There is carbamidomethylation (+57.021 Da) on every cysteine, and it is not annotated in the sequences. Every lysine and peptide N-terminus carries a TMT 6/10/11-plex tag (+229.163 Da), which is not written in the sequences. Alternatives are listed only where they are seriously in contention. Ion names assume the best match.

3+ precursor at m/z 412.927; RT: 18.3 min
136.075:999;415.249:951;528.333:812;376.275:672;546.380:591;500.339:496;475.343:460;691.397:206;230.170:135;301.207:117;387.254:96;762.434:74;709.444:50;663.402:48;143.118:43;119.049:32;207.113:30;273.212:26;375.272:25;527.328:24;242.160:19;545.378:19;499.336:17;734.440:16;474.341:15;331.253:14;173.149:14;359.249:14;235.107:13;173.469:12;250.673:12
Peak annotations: 376.28 [y1 +K], 475.34 [y2 +V], 546.38 [y3 +A], 709.44 [y4 +Y], 301.21 [b1 +A], 415.25 [b2 +N], 528.33 [b3 +I], 691.40 [b4 +Y], 762.43 [b5 +A], 359.25 [y1-17], 273.21 [a1], 387.25 [a2], 500.34 [a3], 663.40 [a4], 734.44 [a5], 207.11 [internal YA-28], 235.11 [internal YA], 136.08 [immonium Y], 230.17 [tag ion]
Candidate: ANIYAVK (prob. 99%)
Modified residues: only the fixed ones
Molecular formula: C52[13C]8H99N11[15N]2O14
Calculated mass: 1235.7644 Da
Bonds covered: 6 of 6
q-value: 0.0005
Organism: Chaetomium thermophilum
Observed mass: 1235.759 Da

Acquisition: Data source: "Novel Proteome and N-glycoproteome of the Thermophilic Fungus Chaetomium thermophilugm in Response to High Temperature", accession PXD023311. The sample material stems from Thermochaetoides thermophila. Experimental condition: strain: CGMCC 3.17990; material: mycelium; medium: CCM medium; time: 3 days growth; temperature: 30, 50 and 55 °C mixed in one TMT set; fraction: 2. Digested with trypsin. Precursors were fragmented using HCD; instrument: Q Exactive Plus.